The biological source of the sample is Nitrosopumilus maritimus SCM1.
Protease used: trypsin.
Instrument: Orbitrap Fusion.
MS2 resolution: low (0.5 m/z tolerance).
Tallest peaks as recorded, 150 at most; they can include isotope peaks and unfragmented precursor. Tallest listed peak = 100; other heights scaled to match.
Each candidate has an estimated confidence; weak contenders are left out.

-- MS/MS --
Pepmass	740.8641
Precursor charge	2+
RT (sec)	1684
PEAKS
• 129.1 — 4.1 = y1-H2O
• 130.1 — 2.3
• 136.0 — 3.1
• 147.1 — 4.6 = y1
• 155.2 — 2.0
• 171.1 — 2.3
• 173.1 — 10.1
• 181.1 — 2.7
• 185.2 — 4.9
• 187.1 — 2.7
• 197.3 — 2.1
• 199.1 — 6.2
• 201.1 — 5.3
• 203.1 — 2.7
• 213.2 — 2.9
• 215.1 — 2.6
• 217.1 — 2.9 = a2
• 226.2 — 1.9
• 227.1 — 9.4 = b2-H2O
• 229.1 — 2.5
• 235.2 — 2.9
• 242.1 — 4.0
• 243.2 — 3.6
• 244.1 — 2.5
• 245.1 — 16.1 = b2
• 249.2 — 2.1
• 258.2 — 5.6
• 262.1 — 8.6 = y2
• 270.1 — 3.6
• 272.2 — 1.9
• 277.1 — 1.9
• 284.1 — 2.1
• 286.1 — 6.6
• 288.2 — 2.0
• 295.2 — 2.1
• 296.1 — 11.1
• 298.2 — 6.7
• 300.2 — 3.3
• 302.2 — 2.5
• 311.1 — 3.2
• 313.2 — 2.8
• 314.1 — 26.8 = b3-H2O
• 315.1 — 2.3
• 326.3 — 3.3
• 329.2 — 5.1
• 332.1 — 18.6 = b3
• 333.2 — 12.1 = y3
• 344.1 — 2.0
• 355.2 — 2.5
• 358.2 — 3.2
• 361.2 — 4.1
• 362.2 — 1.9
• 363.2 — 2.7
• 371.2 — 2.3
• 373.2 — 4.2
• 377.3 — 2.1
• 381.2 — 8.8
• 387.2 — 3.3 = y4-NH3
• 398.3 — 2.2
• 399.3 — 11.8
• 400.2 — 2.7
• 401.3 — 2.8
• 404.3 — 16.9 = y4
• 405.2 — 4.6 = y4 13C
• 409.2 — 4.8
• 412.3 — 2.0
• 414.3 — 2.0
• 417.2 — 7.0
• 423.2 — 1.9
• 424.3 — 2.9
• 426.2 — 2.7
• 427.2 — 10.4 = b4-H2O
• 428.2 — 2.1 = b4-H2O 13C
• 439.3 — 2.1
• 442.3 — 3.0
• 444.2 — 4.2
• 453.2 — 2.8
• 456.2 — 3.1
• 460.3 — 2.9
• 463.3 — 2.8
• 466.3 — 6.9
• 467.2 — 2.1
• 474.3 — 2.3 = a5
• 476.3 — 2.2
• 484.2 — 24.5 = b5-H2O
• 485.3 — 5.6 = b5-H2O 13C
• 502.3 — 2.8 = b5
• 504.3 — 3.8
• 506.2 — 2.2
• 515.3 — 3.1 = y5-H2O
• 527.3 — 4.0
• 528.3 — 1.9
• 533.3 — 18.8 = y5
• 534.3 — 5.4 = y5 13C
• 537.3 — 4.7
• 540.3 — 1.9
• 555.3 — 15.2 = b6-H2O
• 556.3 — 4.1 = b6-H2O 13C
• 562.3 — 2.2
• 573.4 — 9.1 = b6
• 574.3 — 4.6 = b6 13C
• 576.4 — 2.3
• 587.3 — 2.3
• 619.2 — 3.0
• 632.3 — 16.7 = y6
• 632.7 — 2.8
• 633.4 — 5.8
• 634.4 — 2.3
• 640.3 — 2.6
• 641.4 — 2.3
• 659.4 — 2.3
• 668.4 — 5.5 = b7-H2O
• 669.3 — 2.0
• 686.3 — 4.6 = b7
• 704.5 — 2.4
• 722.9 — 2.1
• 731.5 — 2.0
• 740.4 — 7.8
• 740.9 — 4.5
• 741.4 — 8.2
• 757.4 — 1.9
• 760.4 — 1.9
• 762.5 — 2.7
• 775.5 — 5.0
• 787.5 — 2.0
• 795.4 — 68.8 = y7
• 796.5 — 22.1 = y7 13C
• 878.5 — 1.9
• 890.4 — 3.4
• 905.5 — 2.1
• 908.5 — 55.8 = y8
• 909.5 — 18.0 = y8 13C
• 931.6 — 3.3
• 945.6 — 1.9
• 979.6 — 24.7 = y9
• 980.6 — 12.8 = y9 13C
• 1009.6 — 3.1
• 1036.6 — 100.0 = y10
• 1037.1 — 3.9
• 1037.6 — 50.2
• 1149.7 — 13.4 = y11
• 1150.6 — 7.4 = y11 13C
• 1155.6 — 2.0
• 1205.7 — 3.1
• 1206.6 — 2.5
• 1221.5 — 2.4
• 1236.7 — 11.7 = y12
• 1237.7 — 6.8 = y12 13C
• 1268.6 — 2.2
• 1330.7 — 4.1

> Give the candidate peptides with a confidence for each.
EDSLGAIYVEAADK 99%